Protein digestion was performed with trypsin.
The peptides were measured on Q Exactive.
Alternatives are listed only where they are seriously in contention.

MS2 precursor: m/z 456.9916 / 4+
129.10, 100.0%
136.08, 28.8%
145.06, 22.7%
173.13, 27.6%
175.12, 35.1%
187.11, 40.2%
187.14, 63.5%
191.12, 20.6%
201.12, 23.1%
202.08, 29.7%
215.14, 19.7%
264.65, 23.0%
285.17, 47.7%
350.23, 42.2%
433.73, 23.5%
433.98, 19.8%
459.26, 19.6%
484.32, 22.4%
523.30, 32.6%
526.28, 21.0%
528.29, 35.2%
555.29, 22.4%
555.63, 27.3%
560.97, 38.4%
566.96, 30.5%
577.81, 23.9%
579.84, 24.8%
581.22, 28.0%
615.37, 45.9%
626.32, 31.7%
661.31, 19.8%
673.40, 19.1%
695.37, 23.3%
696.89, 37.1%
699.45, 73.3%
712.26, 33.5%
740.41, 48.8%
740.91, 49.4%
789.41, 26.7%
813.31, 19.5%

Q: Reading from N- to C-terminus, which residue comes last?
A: R (arginine).

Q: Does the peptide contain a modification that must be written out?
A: None.

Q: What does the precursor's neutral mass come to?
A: Applying (m/z − 1.00728) × 4 yields 1823.937 Da.

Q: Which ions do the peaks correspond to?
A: [(136.08, "Imm-Y"), (145.06, "b2"), (175.12, "y1"), (459.26, "y7^2"), (523.30, "y8^2"), (560.97, "y14^3"), (579.84, "y9^2"), (615.37, "y10^2"), (661.31, "y5"), (696.89, "y11^2"), (740.41, "y12^2"), (740.91, "y12^2 13C"), (789.41, "y6")]

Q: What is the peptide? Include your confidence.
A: GSSNSYAIKKKDELER [very high, 99%]

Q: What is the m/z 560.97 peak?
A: m/z 560.97 is labelled y14^3, which refers to the last 14 residues (SNSYAIKKKDELER), charge 3+.

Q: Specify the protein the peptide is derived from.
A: Small ribosomal subunit protein uS7 (RPS5, P46782, Homo sapiens), residues 183 to 198; it is shared, with other genes numbering 1.

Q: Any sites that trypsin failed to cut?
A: No cut occurred after K9, K10 and K11, so the count is 3.